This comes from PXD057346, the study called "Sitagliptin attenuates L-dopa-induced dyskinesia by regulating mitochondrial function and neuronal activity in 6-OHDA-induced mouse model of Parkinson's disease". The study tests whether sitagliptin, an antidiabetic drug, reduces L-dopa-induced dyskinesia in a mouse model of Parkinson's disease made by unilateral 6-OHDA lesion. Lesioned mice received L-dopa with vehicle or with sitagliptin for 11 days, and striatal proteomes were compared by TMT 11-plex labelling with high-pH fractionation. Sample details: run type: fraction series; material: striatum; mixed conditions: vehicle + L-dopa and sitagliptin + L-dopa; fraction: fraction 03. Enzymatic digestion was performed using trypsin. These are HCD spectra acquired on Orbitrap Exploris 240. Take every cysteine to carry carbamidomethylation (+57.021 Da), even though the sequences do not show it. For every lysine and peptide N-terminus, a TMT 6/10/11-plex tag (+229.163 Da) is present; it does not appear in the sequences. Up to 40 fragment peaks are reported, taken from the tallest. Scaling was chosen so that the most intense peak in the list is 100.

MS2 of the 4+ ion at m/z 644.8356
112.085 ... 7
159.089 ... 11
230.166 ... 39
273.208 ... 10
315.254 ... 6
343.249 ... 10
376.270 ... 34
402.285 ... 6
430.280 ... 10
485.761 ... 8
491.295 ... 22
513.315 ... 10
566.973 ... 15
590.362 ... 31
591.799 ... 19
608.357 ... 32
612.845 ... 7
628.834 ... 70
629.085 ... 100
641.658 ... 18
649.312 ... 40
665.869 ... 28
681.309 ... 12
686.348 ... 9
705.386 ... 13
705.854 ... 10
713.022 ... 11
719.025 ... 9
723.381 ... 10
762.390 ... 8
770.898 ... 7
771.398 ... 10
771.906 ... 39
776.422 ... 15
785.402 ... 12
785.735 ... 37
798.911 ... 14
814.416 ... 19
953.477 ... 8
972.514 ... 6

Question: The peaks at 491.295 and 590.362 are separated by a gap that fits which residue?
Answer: The spacing of 99.067 matches valine (V), whose residue mass is 99.068.

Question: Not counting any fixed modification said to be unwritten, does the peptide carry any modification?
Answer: The answer is yes: oxidation on M3.

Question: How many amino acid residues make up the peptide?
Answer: A total of 18 residues.

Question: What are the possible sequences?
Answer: LSM[Oxidation]WDRPDDLIGRADVDK (0.99)

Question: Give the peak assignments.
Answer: 629.085: precursor-CH4SO^4+ M+1 | 628.834: precursor-CH4SO^4+ | 230.166: whole tag | 771.906: y12^2+ | 376.270: y1 | 608.357: y9^2+ | 590.362: y3 | 665.869: y10^2+ | 491.295: y2 | 814.416: b5-CH4SO | 566.973: y13^3+ | 776.422: y5 | 705.386: y4 | 681.309: b9^2+ | 159.089: immonium W | 430.280: b2 | 343.249: b1 | 513.315: b3-CH4SO | 723.381: y11^2+ | 112.085: immonium R-NH3 | 402.285: a2 | 315.254: a1 | 972.514: y7-NH3

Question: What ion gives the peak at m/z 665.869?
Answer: m/z 665.869 is labelled y10^2+, which refers to the last 10 residues (DLIGRADVDK), charge 2+.

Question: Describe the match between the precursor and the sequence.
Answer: Compared with the calculated m/z (644.8440), the error amounts to -13.1 ppm.

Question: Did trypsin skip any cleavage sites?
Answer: Count: 1. Location: after R13.